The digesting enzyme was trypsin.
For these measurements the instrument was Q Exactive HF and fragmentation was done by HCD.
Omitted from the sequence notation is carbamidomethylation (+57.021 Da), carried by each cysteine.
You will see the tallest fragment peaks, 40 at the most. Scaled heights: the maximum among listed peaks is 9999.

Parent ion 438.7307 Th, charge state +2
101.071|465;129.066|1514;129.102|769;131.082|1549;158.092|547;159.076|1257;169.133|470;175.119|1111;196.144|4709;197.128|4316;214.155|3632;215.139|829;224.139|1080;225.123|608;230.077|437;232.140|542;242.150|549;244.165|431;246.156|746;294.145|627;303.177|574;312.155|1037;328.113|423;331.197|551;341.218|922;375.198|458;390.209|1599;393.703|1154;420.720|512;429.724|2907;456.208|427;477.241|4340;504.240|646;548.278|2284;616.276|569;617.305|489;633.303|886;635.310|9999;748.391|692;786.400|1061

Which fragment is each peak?
175.119 y1, 232.140 y2, 303.177 y3, 390.209 y4, 477.241 y5, 548.278 y6, 635.310 y7, 748.391 y8, 242.150 b2, 158.092 y1-17, 617.305 y7-18, 224.139 b2-18, 225.123 b2-17, 312.155 b3-17, 101.071 a1, 214.155 a2, 429.724 precursor-18^2+, 129.066 AG internal, 131.082 SA-28 internal, 159.076 SA internal

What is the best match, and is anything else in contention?
- QISASSAGR (very strong)

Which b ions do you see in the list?
b2.

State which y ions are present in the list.
y1, y2, y3, y4, y5, y6, y7 and y8.

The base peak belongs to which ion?
The ion at m/z 635.310 is y7, corresponding to the last 7 residues (SASSAGR), charge 1+.

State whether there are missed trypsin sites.
Missed cleavages: none.